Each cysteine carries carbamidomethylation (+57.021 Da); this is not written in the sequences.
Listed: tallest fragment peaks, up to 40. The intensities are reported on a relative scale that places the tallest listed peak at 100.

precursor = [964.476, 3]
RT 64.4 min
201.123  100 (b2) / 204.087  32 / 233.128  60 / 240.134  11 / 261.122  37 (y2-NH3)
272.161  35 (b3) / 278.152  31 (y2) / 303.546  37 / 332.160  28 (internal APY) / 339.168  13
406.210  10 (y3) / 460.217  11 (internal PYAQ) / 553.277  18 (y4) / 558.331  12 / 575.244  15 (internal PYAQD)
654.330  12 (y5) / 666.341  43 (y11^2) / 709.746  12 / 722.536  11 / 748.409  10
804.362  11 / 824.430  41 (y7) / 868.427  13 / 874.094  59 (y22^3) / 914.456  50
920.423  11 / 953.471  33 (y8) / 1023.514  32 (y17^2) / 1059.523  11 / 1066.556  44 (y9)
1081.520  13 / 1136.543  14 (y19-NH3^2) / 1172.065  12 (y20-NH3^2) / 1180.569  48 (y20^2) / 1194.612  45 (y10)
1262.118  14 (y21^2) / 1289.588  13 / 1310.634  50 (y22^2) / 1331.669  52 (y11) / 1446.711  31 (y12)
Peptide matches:
#1 SLAPYAQDTQEKLN[+0.9840]HQLEGLTFQMK, probability 0.90
#2 SLAPYAQDTQ[+0.9840]EKLNHQLEGLTFQMK, probability 0.05
Positional isomers that this scan does not fully resolve.
Elemental formula: C127H199N33O42S | Monoisotopic mass: 2890.4171 Da | Intensity explained: 72% | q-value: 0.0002 | From protein: Apolipoprotein A-IV (APOA4, P06727) | Location: 222-246 | Species: Homo sapiens | Neutral mass: 2890.406 Da | Stretches of unproven order: S1-L2, A6-D8, T9-L13, G19-L20, M24-K25

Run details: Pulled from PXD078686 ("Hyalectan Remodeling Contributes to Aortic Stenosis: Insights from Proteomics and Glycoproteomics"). The sample originates from Homo sapiens. Conditions of this sample: material: aortic valve leaflet; extract: 4 M guanidine hydrochloride extract (core matrisome), deglycosylated. The peptides come from proteins digested with trypsin. MS2 spectra: HCD, acquired on Q Exactive HF.